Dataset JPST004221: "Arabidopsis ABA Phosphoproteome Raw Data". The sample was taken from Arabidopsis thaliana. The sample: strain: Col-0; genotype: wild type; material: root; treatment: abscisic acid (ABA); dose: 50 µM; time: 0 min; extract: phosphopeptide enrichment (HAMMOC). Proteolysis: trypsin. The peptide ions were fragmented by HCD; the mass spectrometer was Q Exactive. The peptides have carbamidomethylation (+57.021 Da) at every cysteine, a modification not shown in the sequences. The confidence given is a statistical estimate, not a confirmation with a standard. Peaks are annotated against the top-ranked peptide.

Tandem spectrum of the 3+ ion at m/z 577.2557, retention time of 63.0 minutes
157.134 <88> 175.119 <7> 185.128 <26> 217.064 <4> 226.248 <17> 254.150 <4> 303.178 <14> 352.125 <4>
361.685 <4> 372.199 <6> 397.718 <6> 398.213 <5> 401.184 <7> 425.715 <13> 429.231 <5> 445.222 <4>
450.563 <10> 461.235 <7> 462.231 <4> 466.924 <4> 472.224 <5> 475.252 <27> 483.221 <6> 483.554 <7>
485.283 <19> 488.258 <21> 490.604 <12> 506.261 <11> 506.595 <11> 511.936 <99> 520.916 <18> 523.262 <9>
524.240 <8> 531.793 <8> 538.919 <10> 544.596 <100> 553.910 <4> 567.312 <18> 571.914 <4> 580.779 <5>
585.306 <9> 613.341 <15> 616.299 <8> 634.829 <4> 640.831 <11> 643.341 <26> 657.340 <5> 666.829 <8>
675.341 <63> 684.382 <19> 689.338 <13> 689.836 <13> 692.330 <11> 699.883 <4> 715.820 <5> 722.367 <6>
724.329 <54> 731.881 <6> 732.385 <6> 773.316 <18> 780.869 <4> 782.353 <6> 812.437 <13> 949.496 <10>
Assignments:
157.13: a2
175.12: y1
185.13: b2
254.15: b3-H3PO4
303.18: y2
352.13: b3
361.69: b7-H3PO4^2
372.20: y3-H3PO4
401.18: b4-H3PO4
425.72: b8-H3PO4^2
461.24: b9-H3PO4^2
472.22: b5-H3PO4
475.25: y8-H3PO4^2
485.28: y4-H3PO4
524.24: y8^2
531.79: y9-H3PO4^2
544.60: precursor-H3PO4^3
567.31: y10-H3PO4^2
580.78: y9^2
585.31: b6-H3PO4
613.34: y5-H3PO4
616.30: y10^2
640.83: y11-H3PO4^2
684.38: y6-H3PO4
722.37: b7-H3PO4
724.33: y12-H3PO4^2
773.32: y12^2
780.87: y13-H3PO4^2
782.35: y6
812.44: y7-H3PO4
949.50: y8-H3PO4
Leading candidate: ALS[Phospho]M[Oxidation]AIHQAQLS[Phospho]QR [almost certain]
Theoretical neutral mass: 1728.7420 Da; Precursor mass error: +1.9 ppm; Matched intensity: 56%; Bonds covered: 8 of 13; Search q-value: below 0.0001; Observed mass: 1728.745 Da; Stretches of unproven order: A1-L2, H7-Q8, A9-S12